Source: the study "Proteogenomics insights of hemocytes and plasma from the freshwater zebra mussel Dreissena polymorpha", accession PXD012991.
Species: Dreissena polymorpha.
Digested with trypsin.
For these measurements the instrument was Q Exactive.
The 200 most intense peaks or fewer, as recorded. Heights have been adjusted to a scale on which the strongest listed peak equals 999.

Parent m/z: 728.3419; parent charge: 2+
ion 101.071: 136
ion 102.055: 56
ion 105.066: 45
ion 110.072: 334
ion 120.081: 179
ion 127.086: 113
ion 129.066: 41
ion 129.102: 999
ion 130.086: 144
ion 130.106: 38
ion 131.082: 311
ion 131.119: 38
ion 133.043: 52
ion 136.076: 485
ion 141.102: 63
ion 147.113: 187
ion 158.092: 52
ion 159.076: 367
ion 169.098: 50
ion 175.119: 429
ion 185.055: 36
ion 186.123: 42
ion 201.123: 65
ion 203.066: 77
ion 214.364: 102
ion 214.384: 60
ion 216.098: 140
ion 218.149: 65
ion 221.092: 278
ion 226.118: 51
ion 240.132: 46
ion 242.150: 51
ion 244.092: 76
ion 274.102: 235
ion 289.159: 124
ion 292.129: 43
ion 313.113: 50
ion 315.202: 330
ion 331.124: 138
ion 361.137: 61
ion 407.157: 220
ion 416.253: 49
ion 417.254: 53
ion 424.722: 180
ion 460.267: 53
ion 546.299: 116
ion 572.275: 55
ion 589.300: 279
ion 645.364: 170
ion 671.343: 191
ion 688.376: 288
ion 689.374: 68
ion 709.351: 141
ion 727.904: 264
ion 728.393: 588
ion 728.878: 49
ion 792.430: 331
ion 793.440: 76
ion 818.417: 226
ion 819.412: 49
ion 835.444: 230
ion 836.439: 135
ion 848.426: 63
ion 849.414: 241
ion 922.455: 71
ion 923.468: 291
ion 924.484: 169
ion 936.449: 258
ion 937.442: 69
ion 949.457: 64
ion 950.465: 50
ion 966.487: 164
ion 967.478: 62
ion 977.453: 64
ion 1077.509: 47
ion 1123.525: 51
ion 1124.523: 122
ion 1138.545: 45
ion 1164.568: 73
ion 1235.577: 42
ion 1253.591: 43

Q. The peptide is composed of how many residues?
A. Length: 15 residues.

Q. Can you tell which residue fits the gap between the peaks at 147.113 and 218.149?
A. The observed gap, 71.036, agrees with the residue mass of alanine (A), 71.037.

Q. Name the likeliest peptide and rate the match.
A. YGADLSGSSMATPAK
Probability: 0.99

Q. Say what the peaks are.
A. 147.113: y1+ | 218.149: y2+ | 315.202: y3+ | 416.253: y4+ | 849.414: y9+ | 936.449: y10+ | 1164.568: y12+ | 221.092: b2+ | 292.129: b3+ | 407.157: b4+ | 129.102: y1-H2O+ | 130.086: y1-NH3+ | 201.123: y2-NH3+ | 244.092: int. GAD | 136.076: Imm-Y | 130.106: y1-H2O+ iso1

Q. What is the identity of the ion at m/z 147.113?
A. m/z 147.113 is assigned as y1+, that is, the last residue (K), charge 1+.

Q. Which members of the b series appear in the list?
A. b2, b3 and b4.

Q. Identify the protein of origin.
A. Friend leukemia integration 1 transcription factor (DPMN_152371, A0A9D4J7V1), residues 416 to 430.

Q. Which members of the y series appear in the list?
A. y1, y2, y3, y4, y9, y10 and y12.